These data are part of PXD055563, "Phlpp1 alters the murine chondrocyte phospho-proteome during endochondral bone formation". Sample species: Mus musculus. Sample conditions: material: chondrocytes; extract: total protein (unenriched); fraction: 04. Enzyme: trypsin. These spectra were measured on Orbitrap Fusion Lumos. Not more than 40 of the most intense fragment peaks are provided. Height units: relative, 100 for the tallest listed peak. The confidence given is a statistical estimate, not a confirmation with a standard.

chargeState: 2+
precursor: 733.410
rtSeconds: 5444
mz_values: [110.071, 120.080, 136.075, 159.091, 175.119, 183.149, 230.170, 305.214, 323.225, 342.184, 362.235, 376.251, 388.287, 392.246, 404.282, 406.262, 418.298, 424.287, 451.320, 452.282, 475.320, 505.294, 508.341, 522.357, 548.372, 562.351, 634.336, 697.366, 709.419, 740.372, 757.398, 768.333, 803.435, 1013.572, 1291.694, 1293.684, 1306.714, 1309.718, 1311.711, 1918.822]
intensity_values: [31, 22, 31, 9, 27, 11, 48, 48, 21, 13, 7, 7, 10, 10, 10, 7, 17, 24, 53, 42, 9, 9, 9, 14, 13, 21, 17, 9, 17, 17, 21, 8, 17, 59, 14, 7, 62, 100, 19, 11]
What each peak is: 305.214 -> cleaved tag, 175.119 -> y1, 120.080 -> F immonium, 757.398 -> y7, 562.351 -> b3, 709.419 -> b4, 740.372 -> y7-NH3, 1291.694 -> b10, 392.246 -> b1
First choice: (tmtpro)-SVAFPPFPSGR
Confidence: strong
Chemical formula: C63[13C]7H105N15[15N]2O17
Calculated mass: 1464.8050 Da
Intensity explained: 22%
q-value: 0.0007
Source protein: Core histone macro-H2A.2 (Macroh2a2, Q8CCK0)
Location: 308-318
Precursor neutral mass: 1464.805 Da
Stretches of unproven order: V2-A3, P5-G10